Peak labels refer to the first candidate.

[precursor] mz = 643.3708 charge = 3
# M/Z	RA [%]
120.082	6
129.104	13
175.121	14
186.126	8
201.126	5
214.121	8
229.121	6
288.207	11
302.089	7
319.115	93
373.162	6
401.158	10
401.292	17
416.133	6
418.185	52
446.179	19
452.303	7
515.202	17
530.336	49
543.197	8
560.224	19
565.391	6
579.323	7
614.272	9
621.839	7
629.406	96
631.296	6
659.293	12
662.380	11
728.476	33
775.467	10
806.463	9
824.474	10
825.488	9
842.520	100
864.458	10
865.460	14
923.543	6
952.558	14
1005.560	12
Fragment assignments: 662.380 y6 | 775.467 y7 | 1005.560 y9 | 452.303 b4 | 565.391 b5 | 824.474 b8 | 923.543 b9 | 129.104 y1-H2O | 120.082 b2-NH3^2 | 806.463 b8-H2O
Interpretation: RVPVIDGSVTELTATLEK (90%)
Modified residues: none
Chemical formula: C84H146N22O29
Theoretical neutral mass: 1927.0626 Da
Precursor error: +14.5 ppm
Backbone bonds with an ion: 6 of 17
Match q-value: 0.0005
Stretches of unproven order: R1-V4, D6-S8, T10-E11, T13-K18

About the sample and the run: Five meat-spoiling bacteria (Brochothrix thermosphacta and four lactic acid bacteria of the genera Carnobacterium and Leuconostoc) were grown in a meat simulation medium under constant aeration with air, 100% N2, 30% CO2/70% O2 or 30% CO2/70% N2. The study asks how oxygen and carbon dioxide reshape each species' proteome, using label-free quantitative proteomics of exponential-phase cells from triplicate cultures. Protease used: trypsin. The measurements used Q Exactive HF-X as the mass spectrometer and HCD for fragmentation.